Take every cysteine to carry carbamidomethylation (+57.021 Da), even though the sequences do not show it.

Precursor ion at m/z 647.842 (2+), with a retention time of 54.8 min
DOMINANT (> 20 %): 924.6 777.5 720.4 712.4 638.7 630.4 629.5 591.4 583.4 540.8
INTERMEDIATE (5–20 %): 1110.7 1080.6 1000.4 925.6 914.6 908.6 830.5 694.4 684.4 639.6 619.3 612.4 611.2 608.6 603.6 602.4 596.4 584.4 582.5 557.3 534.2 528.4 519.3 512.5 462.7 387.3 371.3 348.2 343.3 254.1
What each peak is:
254.1	b3-H2O
343.3	a4
371.3	b4
387.3	y3
512.5	y9 2+
540.8	y10 2+
557.3	b6-H2O
582.5	y11-H2O 2+
583.4	y5
584.4	y5 M+1
591.4	y11 2+
638.7	precursor-H2O 2+
684.4	a7
694.4	b7-H2O
712.4	b7
720.4	y6
777.5	y7
908.6	b9
924.6	y8
925.6	y8 M+1
1080.6	y10
1110.7	b11
Putative peptide: LTGVFGHPVSDR[Label:13C(6)15N(4)] (confident, 99%)
Modifications: a heavy SILAC label on R12
Explained intensity: 70%
Bonds covered: 9 of 11
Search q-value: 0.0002
Residues whose order the peaks leave open: P8-V9, S10-D11

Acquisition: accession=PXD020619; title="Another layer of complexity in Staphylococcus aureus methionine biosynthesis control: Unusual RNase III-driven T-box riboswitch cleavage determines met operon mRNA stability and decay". The sample is from Staphylococcus aureus subsp. aureus str. Newman. The digestion used trypsin. These are CID spectra. Fragment m/z values are accurate only to about 0.5.